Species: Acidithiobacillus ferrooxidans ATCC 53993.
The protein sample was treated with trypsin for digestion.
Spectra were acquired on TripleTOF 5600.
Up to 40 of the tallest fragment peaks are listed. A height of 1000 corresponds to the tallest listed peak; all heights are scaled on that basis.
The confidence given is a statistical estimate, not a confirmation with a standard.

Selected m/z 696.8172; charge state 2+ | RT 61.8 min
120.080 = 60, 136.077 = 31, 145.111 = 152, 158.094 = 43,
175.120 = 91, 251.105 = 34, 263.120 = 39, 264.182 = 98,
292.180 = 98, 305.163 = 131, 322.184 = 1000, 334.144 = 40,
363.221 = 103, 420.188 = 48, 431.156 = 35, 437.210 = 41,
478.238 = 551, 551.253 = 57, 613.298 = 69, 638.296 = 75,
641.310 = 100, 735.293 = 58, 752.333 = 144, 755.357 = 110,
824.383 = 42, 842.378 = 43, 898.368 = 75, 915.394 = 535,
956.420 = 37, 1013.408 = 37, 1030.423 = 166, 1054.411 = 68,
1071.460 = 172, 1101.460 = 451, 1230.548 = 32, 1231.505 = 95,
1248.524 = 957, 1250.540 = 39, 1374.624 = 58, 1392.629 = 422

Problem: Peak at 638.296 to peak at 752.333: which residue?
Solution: The separation is 114.037, consistent with asparagine (N) at residue mass 114.043.

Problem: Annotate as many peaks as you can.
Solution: [(175.120, "y1 +R"), (322.184, "y2 +F"), (437.210, "y3 +D"), (551.253, "y4 +N"), (638.296, "y5 +S"), (752.333, "y6 +N"), (915.394, "y7 +Y"), (1030.423, "y8 +D"), (1101.460, "y9 +A"), (292.180, "b1 +(+144.10)-F"), (363.221, "b2 +A"), (478.238, "b3 +D"), (641.310, "b4 +Y"), (755.357, "b5 +N"), (842.378, "b6 +S"), (956.420, "b7 +N"), (1071.460, "b8 +D"), (158.094, "y1-17"), (305.163, "y2-17"), (420.188, "y3-17"), (735.293, "y6-17"), (898.368, "y7-17"), (1013.408, "y8-17"), (824.383, "b6-18"), (1054.411, "b8-17"), (264.182, "a1"), (1392.629, "precursor"), (431.156, "int(NSND)"), (120.080, "F immonium"), (136.077, "Y immonium"), (145.111, "intact tag")]

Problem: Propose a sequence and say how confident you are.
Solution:
* (+144.10)-FADYNSNDFR 0.99

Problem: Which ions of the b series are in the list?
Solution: b1, b2, b3, b4, b5, b6, b7 and b8.

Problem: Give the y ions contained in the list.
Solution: y1, y2, y3, y4, y5, y6, y7, y8 and y9.

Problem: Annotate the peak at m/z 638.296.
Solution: m/z 638.296 = y5; the last 5 residues (SNDFR), charge 1+.

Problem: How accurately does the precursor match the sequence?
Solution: -2.1 ppm, based on a calculated m/z of 696.8187.